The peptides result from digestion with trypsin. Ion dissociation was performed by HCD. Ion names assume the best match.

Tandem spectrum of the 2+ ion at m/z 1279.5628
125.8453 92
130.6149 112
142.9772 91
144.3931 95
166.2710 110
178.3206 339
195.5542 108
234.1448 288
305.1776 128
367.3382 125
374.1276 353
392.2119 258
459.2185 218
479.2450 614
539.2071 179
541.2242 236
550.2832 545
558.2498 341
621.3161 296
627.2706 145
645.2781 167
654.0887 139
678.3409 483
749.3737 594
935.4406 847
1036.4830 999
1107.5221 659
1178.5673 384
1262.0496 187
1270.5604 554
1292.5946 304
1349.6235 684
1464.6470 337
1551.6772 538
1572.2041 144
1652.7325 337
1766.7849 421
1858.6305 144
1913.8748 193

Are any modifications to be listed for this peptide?
Yes. On the peptide: deamidation on N12.

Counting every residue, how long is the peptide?
28 residues in total.

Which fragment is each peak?
y2 (234.1448) | y3 (305.1776) | y4 (392.2119) | y5 (479.2450) | y6 (550.2832) | y7 (621.3161) | y8 (678.3409) | y9 (749.3737) | y11 (935.4406) | y12 (1036.4830) | y13 (1107.5221) | y14 (1178.5673) | y15 (1292.5946) | y16 (1349.6235) | y17 (1464.6470) | y18 (1551.6772) | y19 (1652.7325) | y20 (1766.7849) | b4 (374.1276) | b6 (558.2498) | b7 (645.2781) | b6-NH3 (541.2242) | b7-H2O (627.2706) | precursor-H2O²⁺ (1270.5604)

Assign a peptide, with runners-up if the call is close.
1) SGNDLASFNTSN(deam)GNAATGEAGAASSASK (prob. 0.99)

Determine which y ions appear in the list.
y2, y3, y4, y5, y6, y7, y8, y9, y11, y12, y13, y14, y15, y16, y17, y18, y19 and y20.

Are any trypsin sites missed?
Zero.

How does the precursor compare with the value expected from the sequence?
Since the calculated m/z is 1279.5655, the error works out to -2.1 ppm.

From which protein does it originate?
FGENESH: predicted gene_6.231 protein (FGENESH: predicted gene_6.231, A0A0K3CET5, Rhodotorula toruloides), residues 139 to 166.